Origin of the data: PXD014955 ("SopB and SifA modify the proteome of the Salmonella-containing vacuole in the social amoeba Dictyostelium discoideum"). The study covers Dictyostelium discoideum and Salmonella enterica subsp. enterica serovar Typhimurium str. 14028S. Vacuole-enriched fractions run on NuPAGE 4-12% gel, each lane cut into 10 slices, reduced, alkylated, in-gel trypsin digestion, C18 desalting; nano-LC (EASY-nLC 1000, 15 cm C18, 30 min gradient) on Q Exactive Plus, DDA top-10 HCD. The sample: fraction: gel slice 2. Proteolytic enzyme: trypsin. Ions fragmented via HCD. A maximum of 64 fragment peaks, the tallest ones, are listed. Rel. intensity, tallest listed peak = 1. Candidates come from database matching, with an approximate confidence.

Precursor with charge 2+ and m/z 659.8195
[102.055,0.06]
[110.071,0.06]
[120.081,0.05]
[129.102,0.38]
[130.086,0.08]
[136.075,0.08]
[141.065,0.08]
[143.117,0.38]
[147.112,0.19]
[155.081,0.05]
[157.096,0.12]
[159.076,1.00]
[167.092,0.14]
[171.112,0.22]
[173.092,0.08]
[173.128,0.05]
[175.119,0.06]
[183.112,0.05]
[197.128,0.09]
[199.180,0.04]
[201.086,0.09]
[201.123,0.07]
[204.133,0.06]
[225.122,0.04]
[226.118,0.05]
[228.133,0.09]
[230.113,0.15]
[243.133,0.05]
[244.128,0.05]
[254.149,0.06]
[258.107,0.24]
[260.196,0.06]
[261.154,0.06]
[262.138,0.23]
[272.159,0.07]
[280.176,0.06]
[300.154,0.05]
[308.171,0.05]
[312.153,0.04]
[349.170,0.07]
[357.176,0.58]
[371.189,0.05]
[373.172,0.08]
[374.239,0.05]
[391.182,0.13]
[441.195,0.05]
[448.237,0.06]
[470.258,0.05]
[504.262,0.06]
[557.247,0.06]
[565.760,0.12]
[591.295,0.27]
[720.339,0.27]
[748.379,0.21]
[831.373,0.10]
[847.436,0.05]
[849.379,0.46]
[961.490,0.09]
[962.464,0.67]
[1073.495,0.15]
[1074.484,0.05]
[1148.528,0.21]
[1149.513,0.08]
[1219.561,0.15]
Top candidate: VAE[Carbamidomethyl]LEESLEDK
How sure: 0.60
Competing matches: [Carbamidomethyl]-VAELEESLEDK - 0.25
The peaks do not settle the modification site.
From protein: Myosin-2 heavy chain (mhcA, P08799)
Precursor neutral mass: 1317.624 Da
Annotation (top candidate): 147.112 [y1+]; 262.138 [y2+]; 391.182 [y3+]; 504.262 [y4+]; 591.295 [y5+]; 720.339 [y6+]; 849.379 [y7+]; 962.464 [y8+]; 1148.528 [y9+]; 1219.561 [y10+]; 171.112 [b2+]; 357.176 [b3+]; 470.258 [b4+]; 129.102 [y1-H2O+]; 130.086 [y1-NH3+]; 244.128 [y2-H2O+]; 373.172 [y3-H2O+]; 831.373 [y7-H2O+]; 565.760 [y9-H2O++]; 143.117 [a2+]; 173.128 [internal SL-CO]; 183.112 [internal SL-H2O]; 201.123 [internal SL]; 225.122 [internal LE-H2O]; 230.113 [internal AE[Carbamidomethyl]-CO]; 243.133 [internal LE]; 258.107 [internal AE[Carbamidomethyl]]; 272.159 [internal E[Carbamidomethyl]L-CO]; 300.154 [internal E[Carbamidomethyl]L]; 371.189 [internal AE[Carbamidomethyl]L]; 102.055 [immonium E]